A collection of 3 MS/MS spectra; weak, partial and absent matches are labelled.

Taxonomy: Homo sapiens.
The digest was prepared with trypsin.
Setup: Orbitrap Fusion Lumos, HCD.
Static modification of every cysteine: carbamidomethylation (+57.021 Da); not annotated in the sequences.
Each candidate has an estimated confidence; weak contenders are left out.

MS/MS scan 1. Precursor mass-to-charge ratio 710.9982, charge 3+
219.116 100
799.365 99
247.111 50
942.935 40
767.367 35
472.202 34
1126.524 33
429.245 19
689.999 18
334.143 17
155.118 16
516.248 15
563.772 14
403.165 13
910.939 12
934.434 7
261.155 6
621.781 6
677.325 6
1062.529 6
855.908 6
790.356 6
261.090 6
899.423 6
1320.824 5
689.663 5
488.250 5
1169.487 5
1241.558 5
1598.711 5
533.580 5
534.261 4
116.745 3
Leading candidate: M[+15.9949]VSSLPSTADPSHQTM[+15.9949]PANK (0.90)
Precursor error: +0.3 ppm; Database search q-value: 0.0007; Protein: SPATS2-like protein (SPATS2L, Q9NUQ6); Location: 407-426; Neutral mass: 2129.973 Da
Peak annotations: 219.116 is a2+; 247.111 is b2+; 261.155 is y2+; 334.143 is b3+; 403.165 is b4-H2O+; 429.245 is y4+; 472.202 is int. PSTAD; 516.248 is b5-H2O+; 534.261 is b5+; 563.772 is y10++; 677.325 is y6+; 689.663 is p-CH4SO+++; 767.367 is y15-CH4SO++; 790.356 is y15-H2O++; 799.365 is y15++; 855.908 is y16++; 899.423 is y17++; 910.939 is y18-CH4SO++; 934.434 is y18-NH3++; 942.935 is y18++; 1062.529 is y10-CH4SO+; 1126.524 is y10+; 1241.558 is y11+

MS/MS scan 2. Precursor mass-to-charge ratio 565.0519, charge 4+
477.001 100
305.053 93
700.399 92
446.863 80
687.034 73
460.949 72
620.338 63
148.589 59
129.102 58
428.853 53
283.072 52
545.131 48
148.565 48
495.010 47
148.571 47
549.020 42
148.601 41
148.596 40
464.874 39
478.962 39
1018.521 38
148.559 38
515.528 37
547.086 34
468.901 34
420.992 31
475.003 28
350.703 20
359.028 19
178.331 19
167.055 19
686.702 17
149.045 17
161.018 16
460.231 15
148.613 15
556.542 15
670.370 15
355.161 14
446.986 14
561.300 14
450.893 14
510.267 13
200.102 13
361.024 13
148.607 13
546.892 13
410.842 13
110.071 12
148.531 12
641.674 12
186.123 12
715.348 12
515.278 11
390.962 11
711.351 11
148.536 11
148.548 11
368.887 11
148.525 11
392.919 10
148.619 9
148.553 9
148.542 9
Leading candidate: AQHVFQHAVPQEGKPITNQK (0.70)
Neutral mass: 2256.178 Da
Peak annotations: 110.071 is imm H; 129.102 is y1-H2O+; 200.102 is b2+; 350.703 is y6++; 460.231 is b8++; 515.278 is y18++++; 620.338 is y11++; 686.702 is y18+++; 700.399 is y6+; 711.351 is b6+; 715.348 is b13++; 1018.521 is b9+

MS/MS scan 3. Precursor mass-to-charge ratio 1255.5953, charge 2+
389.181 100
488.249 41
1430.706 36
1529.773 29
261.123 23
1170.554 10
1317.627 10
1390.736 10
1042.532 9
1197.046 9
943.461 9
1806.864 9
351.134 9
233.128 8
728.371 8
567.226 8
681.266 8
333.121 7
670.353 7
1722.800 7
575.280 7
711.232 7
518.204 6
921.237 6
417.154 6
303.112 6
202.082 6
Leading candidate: unassigned
Neutral mass: 2509.176 Da